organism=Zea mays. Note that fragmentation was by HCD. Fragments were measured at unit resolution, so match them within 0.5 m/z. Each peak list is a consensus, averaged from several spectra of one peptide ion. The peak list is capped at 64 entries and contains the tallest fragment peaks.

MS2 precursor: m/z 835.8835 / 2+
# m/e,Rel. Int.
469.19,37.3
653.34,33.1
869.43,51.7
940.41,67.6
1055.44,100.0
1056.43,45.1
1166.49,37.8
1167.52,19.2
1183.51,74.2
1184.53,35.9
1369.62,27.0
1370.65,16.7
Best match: DWWQDASEALFFR - firm
Monoisotopic mass: 1669.7525 Da; Bonds covered: 7 of 12; Order not fixed by the main ion series: D1-W2, S7-E8, A9-L10, F11-R13
Matched peaks: 469.19 (y3) | 653.34 (y5) | 869.43 (y7) | 940.41 (y8) | 1055.44 (y9) | 1056.43 (y9 13C) | 1166.49 (y10-NH3) | 1167.52 (y10-NH3 13C) | 1183.51 (y10) | 1184.53 (y10 13C) | 1369.62 (y11) | 1370.65 (y11 13C)